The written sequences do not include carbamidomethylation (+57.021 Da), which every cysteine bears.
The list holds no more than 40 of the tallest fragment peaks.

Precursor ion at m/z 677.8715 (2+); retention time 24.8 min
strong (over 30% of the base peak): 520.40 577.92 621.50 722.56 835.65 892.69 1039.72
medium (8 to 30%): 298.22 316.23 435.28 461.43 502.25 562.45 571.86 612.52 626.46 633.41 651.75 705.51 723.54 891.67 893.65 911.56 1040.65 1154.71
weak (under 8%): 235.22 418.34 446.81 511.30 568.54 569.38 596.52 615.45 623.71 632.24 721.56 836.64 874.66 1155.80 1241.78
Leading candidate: LSDFGLCTGLK(+8)K(+8) (almost certain, 99%)
Elemental formula: C47[13C]12H99N11[15N]4O18S; Monoisotopic mass: 1353.7297 Da; Error: -0.9 ppm; Intensity explained: 88%; Cleavages seen: 8 of 11; Precursor neutral mass: 1353.728 Da; Order taken from the database: G9-K12
Marked peaks: 461.43 [y4], 562.45 [y5 +T], 722.56 [y6 +C], 835.65 [y7 +L], 418.34 [y7(2+)], 892.69 [y8 +G], 446.81 [y8(2+)], 1039.72 [y9 +F], 1154.71 [y10 +D], 577.92 [y10(2+)], 1241.78 [y11 +S], 621.50 [y11(2+)], 316.23 [b3 +LSD], 633.41 [b6 +FGL], 705.51 [y6-17], 874.66 [y8-18], 511.30 [y9-18(2+)], 612.52 [y11-18(2+)], 298.22 [b3-18], 502.25 [b5-18], 615.45 [b6-18], 435.28 [a4], 520.40 [b5 or y9(2+)], 723.54 [y6 isotope], 836.64 [y7 isotope], 893.65 [y8 isotope], 1040.65 [y9 isotope], 1155.80 [y10 isotope]

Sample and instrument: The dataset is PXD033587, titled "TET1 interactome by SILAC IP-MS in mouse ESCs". This one is from Mus musculus. Conditions of this sample: material: embryonic stem cells; silac mix: empty vector IP (light) vs Tet1 FLAG IP (heavy). The protein sample was treated with trypsin for digestion. The spectra come from LTQ Orbitrap Velos, and fragmentation was by CID. Low-resolution MS/MS; allow 0.5 m/z on fragment masses.